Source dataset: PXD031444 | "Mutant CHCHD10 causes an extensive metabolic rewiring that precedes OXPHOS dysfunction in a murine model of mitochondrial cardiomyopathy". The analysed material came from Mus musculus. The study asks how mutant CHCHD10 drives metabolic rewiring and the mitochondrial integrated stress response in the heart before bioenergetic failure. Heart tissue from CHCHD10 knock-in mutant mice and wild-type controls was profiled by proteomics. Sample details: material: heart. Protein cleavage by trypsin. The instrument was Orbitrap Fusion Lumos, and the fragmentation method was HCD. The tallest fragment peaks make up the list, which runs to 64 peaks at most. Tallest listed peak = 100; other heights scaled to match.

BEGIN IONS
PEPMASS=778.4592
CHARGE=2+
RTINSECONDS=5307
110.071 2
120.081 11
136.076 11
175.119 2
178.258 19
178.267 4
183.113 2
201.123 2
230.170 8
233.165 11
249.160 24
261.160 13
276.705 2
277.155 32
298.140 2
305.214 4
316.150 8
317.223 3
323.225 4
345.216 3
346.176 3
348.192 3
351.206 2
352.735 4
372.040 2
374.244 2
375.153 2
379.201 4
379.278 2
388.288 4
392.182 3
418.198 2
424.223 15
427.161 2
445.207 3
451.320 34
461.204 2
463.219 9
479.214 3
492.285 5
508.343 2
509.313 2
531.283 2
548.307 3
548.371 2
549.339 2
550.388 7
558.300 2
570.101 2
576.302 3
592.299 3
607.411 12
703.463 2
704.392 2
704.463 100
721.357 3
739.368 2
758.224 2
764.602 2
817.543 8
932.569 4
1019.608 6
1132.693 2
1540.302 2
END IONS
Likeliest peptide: YLFLSDLPGVK[TMTpro]
Est. probability: 0.99
Mods: a TMTpro tag on K11
Chemical formula: C69[13C]7H119N13[15N]2O19
Intensity explained: 73%
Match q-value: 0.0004
From protein: ATP synthase subunit s, mitochondrial (Dmac2l, Q9CRA7)
Position in protein: 167-177
Residues the ladder does not order: Y1-L2
Matched peaks: 704.463 -> y4; 451.320 -> y1; 277.155 -> b2; 249.160 -> a2; 424.223 -> b3; 261.160 -> int LF; 607.411 -> y3; 120.081 -> F immonium; 233.165 -> int LF-CO; 136.076 -> Y immonium; 463.219 -> int FLSD; 316.150 -> int LSD; 817.543 -> y5; 550.388 -> y2; 1019.608 -> y7; 305.214 -> tag ion; 932.569 -> y6; 348.192 -> int FLS; 721.357 -> b6-H2O; 298.140 -> int LSD-H2O; 739.368 -> b6; 1132.693 -> y8; 201.123 -> int LS; 374.244 -> int LFL; 183.113 -> int LS-H2O